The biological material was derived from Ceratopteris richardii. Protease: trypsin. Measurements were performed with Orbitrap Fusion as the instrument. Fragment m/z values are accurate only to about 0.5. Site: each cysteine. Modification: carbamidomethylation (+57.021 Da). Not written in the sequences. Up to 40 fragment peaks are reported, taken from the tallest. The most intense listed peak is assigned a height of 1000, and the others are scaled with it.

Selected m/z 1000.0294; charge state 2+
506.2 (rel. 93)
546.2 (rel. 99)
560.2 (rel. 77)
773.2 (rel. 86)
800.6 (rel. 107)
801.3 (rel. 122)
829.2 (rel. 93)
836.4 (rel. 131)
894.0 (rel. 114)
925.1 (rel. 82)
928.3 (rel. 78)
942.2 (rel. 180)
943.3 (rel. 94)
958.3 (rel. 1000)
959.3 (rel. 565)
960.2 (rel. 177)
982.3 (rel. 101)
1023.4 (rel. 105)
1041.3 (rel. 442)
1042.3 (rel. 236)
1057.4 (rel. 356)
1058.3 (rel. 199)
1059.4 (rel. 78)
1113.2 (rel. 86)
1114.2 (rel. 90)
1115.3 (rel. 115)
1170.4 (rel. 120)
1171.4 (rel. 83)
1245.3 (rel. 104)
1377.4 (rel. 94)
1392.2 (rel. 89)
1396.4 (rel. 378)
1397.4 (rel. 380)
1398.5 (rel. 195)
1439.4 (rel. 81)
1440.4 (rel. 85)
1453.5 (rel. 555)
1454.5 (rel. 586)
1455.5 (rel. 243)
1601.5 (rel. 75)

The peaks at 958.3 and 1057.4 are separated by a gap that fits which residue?
It works out to 99.1, which fits valine (V) (residue mass 99.1).

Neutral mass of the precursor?
Applying (m/z − 1.00728) × 2 yields 1998.044 Da.

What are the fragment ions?
958.3 -> y9 | 1454.5 -> y14 isotope | 959.3 -> y9 isotope | 1453.5 -> y14 | 1041.3 -> b10 | 1397.4 -> y13 isotope | 1396.4 -> y13 | 1057.4 -> y10 | 1042.3 -> b10 isotope | 1058.3 -> y10 isotope | 942.2 -> b9 | 836.4 -> y16++ | 1170.4 -> y11 | 894.0 -> y17++ | 800.6 -> y15++ | 1023.4 -> b10-H2O | 546.2 -> b5 | 943.3 -> b9 isotope | 829.2 -> b8 | 773.2 -> y7 | 1440.4 -> b14 isotope | 1171.4 -> y11 isotope | 1439.4 -> b14 | 560.2 -> y5

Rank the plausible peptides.
VIDAFGPELVGQNVEGQVK, firm, 99%

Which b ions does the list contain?
b5, b8, b9, b10 and b14.